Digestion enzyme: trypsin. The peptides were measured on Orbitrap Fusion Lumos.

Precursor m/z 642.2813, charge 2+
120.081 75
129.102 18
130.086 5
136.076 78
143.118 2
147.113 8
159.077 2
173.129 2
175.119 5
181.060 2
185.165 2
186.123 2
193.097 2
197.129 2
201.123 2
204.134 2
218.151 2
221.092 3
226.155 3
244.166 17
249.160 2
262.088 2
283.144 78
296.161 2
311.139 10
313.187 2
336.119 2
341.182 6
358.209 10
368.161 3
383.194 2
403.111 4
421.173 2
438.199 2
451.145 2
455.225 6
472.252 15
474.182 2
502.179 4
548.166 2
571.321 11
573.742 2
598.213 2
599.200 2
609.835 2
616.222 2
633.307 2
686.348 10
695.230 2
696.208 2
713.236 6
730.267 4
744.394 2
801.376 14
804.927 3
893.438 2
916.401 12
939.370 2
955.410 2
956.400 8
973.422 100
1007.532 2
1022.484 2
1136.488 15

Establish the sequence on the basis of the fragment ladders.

The precursor, m/z 642.2813 with charge state 2+, has neutral mass 1282.548 Da.

Here is the y series, read from the C-terminus and starting from water plus a proton (19.018):
y1 147.113: +128.095 = K
y2 244.166: +97.053 = P
y3 358.209: +114.043 = N
y4 472.252: +114.043 = N
y5 571.321: +99.069 = V
y6 686.348: +115.027 = D
y7 801.376: +115.028 = D
y8 916.401: +115.025 = D
y9 973.422: +57.021 = G
y10 1136.488: +163.066 = Y
Last y -> MH+ (whole peptide): 147.07 = F

In the b series, reading runs from the N-terminus and begins at a proton (1.007):
b2 311.139: +310.132 = a gap, perhaps F + Y
b3 368.161: +57.022 = G
b5 598.213: +230.052 = a gap consistent with D + D
b6 713.236: +115.023 = D

The peptide matched here is FYGDDDVNNPK; its mass is calculated as 1282.547 Da.

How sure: 99%
Annotation:
ion	m/z
y1 +K	147.113
y2 +P	244.166
y3 +N	358.209
y4 +N	472.252
y5 +V	571.321
y6 +D	686.348
y7 +D	801.376
y8 +D	916.401
y9 +G	973.422
y10 +Y	1136.488
b2 +FY	311.139
b3 +G	368.161
b5 +DD	598.213
b6 +D	713.236
y1-H2O	129.102
y1-NH3	130.086
y2-H2O	226.155
y3-NH3	341.182
y4-NH3	455.225
y9-H2O	955.410
y9-NH3	956.400
b6-H2O	695.230
a2	283.144
int(YG-CO)	193.097
int(YG)	221.092
int(YGD)	336.119
int(GDDD)	403.111
int(YGDD)	451.145
imm. F	120.081
imm. Y	136.076